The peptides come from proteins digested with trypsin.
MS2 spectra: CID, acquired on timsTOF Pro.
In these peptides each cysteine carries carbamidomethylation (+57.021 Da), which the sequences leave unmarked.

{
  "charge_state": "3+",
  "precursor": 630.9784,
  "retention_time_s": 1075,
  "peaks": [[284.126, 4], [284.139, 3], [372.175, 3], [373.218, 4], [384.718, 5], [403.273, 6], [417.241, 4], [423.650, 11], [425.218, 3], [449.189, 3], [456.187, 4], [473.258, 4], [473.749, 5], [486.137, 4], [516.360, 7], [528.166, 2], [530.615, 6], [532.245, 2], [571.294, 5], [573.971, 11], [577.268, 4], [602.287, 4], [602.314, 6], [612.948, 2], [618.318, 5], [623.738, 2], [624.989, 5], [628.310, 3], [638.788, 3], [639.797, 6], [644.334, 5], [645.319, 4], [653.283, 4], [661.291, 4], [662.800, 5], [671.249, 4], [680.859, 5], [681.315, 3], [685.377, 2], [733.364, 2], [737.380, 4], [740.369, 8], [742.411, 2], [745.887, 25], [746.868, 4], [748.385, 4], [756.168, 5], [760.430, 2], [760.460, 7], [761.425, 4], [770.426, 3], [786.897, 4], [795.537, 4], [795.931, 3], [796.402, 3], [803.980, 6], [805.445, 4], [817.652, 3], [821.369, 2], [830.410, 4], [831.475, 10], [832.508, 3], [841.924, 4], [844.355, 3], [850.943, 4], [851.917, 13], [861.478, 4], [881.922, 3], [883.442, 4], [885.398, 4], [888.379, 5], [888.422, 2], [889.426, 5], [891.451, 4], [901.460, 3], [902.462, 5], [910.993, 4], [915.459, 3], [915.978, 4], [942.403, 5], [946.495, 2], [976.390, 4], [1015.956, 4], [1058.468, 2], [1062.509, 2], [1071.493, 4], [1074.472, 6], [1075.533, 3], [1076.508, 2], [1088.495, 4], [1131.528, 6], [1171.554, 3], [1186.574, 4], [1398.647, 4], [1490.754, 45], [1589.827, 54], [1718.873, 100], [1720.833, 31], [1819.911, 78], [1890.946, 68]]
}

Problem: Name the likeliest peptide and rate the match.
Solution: {"ATEVMRQEDAEDLQKK": "firm"}

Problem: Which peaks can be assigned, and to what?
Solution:
403.273,y3
516.360,y4
760.430,y6
831.475,y7
946.495,y8
473.749,y8++
1075.533,y9
602.287,y10++
1490.754,y12
745.887,y12++
1589.827,y13
1718.873,y14
1819.911,y15
532.245,b5
1131.528,b10
742.411,y6-H2O
1186.574,y10-NH3
786.897,y13-NH3++
850.943,y14-H2O++
901.460,y15-H2O++
284.126,b3-H2O
624.989,prec-H2O+++
1890.946,prec

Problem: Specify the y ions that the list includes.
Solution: y3, y4, y6, y7, y8, y9, y10, y12, y13, y14 and y15.